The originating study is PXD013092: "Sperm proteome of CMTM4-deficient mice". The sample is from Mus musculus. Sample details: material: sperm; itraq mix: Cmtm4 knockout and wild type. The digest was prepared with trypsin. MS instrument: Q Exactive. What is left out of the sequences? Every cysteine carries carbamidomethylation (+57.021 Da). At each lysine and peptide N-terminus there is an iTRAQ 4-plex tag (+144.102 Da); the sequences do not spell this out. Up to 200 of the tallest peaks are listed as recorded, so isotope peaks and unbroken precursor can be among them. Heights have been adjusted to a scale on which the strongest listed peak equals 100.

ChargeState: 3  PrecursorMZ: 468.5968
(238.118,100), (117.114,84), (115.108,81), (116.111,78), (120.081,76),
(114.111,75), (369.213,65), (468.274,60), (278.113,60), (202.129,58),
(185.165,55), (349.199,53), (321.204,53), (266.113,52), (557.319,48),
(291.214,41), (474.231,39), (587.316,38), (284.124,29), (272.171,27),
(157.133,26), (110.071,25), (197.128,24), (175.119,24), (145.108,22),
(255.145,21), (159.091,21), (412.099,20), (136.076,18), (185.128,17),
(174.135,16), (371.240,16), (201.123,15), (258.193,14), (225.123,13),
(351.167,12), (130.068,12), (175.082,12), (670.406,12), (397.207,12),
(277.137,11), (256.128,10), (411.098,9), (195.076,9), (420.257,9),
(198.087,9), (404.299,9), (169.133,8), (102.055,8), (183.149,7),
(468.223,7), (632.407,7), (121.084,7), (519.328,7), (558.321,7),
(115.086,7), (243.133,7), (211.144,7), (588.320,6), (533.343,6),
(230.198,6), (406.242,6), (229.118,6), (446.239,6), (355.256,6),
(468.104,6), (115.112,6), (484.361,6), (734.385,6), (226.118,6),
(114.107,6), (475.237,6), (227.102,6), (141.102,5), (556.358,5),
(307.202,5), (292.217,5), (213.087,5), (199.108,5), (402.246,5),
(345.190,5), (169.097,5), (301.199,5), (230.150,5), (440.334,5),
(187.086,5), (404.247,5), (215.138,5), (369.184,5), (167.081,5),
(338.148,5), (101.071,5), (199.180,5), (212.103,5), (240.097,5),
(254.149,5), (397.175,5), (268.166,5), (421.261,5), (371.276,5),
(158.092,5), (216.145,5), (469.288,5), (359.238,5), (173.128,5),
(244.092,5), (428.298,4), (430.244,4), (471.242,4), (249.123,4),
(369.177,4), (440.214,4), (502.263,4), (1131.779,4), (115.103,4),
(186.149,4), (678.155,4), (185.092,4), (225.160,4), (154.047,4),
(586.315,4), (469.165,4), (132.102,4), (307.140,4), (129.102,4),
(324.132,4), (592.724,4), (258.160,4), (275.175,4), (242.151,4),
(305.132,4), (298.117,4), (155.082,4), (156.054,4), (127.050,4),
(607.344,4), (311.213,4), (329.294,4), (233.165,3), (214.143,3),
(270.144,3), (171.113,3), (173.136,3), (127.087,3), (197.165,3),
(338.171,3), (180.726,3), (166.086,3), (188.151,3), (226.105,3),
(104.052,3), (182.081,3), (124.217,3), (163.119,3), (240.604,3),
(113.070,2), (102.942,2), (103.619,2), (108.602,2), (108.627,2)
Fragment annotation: 102.055 imm E; 114.107 reporter; 114.111 reporter; 115.103 reporter; 115.108 reporter; 115.112 reporter; 116.111 reporter; 117.114 reporter; 120.081 imm F; 121.084 imm F M+1; 145.108 tag ion; 158.092 y1-17; 159.091 imm W; 175.119 y1; 188.151 a1; 216.145 b1; 255.145 y2-17; 272.171 y2; 345.190 b2; 371.240 y3; 446.239 a3; 474.231 b3; 475.237 b3 M+1; 557.319 y4; 558.321 y4 M+1; 586.315 y9-17(2+); 587.316 b4; 588.320 b4 M+1; 670.406 y5; 734.385 b5
Assignment: AEELFLWVPR
Probability: 0.99
Modified residues: only the fixed ones | Precursor error: -3.2 ppm | Matched intensity: 35% | Bond coverage: 9 of 9 | Source protein: Actin-histidine N-methyltransferase (Setd3, Q91WC0) | Location: 116-125 | Protein's organism: Mus musculus | Precursor neutral mass: 1402.769 Da | Residues the ladder does not order: none